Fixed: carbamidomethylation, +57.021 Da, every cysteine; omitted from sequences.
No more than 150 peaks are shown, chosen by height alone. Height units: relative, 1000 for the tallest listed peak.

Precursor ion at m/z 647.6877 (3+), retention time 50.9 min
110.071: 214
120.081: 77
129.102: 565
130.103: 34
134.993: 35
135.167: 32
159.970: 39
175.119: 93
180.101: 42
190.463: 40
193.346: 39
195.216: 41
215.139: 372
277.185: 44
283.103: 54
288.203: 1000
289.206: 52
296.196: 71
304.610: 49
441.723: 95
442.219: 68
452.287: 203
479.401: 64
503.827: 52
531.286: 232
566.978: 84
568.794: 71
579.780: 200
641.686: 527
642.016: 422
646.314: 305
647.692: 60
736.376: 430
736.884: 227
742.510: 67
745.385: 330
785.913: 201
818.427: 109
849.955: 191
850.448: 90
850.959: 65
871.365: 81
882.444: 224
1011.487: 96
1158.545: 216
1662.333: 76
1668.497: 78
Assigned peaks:
175.119	y1 +R
288.203	y2 +L
531.286	y4 +QD
745.385	y6 +VD
882.444	y7 +H
441.723	y7^2
1011.487	y8 +E
1158.545	y9 +F
579.780	y9^2
736.376	y12^2 +TLV
785.913	y13^2 +V
849.955	y14^2 +K
566.978	y14^3
452.287	b4-H2O
818.427	b14-H2O^2
215.139	a2
641.686	prec-H2O^3
110.071	immonium H
120.081	immonium F
289.206	y2 M+1
642.016	prec-H2O^3 M+1
736.884	y12^2 M+1
First choice: EIKVTLVFEHVDQDLR, probability 0.99
Precursor error: +2.3 ppm
Bonds covered: 10 of 15
Protein: Cyclin-dependent kinase 4 (CDK4, P11802)
Location: 86-101
Residues whose order the peaks leave open: E1-I2, T5-V7, V11-D12, Q13-D14

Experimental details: Origin (species): Homo sapiens. The enzyme used for digestion was trypsin. The peptide ions were fragmented by HCD.